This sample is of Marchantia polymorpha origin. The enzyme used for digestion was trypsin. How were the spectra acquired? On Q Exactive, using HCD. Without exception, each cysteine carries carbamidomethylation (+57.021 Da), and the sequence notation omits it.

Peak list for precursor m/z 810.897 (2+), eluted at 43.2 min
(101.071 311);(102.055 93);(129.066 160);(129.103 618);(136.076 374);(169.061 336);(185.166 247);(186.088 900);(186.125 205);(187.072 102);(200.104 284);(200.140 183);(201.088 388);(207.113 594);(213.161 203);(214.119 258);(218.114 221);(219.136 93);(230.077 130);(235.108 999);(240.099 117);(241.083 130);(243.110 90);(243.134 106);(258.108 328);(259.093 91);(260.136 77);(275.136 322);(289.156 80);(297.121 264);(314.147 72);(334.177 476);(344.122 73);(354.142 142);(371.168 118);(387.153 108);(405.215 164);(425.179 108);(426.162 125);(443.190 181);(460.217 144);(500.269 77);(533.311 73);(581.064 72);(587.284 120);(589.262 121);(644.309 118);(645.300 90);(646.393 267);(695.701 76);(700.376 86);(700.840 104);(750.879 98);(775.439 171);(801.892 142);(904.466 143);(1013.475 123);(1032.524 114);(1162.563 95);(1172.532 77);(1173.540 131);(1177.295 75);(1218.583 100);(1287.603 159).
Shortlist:
1) AYVAKLEEQEGQGQA | very strong
Modified residues: none | Formula: C69H109N19O26 | Cleavages seen: 12 of 14 | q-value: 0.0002 | Protein: Large ribosomal subunit protein uL10c (Mp_4g07300, A0AAF6B7D5) | Residues: 231-245 | Organism: Marchantia polymorpha | Neutral mass: 1619.779 Da | Stretches of unproven order: A1-Y2, Q14-A15
Identified fragments: 235.108 = b2+, 186.088 = internal GQ, 207.113 = a2+, 334.177 = b3+, 201.088 = y2-NH3+, 136.076 = immonium Y, 169.061 = internal EG-H2O, 258.108 = y3-NH3+, 275.136 = y3+, 101.071 = immonium Q, 200.104 = y2-H2O+, 646.393 = b6+, 218.114 = y2+, 200.140 = internal AK, 443.190 = y5-NH3+, 775.439 = b7+, 405.215 = b4+, 1287.603 = y12+, 460.217 = y5+, 904.466 = b8+, 801.892 = precursor-H2O++, 241.083 = internal EE-H2O, 589.262 = y6+, 371.168 = internal GQGQ, 644.309 = y12++, 1032.524 = b9+, 387.153 = internal EEQ, 243.134 = internal LE, 187.072 = internal EG, 1218.583 = b11+, 102.055 = immonium E, 259.093 = internal EE, 243.110 = internal GQG, 500.269 = internal KLEE, 533.311 = b5+, 314.147 = internal QGQ